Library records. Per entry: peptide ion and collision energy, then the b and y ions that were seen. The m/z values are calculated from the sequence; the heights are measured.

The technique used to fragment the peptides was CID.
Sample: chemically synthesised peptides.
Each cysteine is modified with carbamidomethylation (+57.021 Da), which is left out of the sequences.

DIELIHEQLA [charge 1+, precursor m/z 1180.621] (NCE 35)
471.245  4 b4
584.329  4 b5
597.299  21 y5
710.383  4 y6
721.388  16 b6
823.467  4 y7
850.430  38 b7
952.510  3 y8
978.489  53 b8
1065.594  7 y9
1091.573  100 b9

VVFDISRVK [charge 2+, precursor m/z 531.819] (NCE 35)
199.144  15 b2
245.161  1 y4^2
246.181  3 y2
301.703  6 y5^2
346.213  2 b3
359.216  2 y6^2
402.282  5 y3
409.232  2 b7^2
432.751  100 y7^2
458.766  2 b8^2
461.239  11 b4
482.285  20 y8^2
489.314  22 y4
574.324  3 b5
602.398  20 y5
661.356  1 b6
717.425  21 y6
817.457  7 b7
864.494  56 y7
916.525  12 b8
963.562  1 y8

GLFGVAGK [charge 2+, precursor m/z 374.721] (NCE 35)
147.113  2 y1
171.113  26 b2
204.134  4 y2
275.171  5 y3
289.668  18 y6^2
318.181  12 b3
346.211  5 y7^2
431.261  23 y5
474.271  5 b5
545.308  5 b6
578.330  100 y6
602.330  1 b7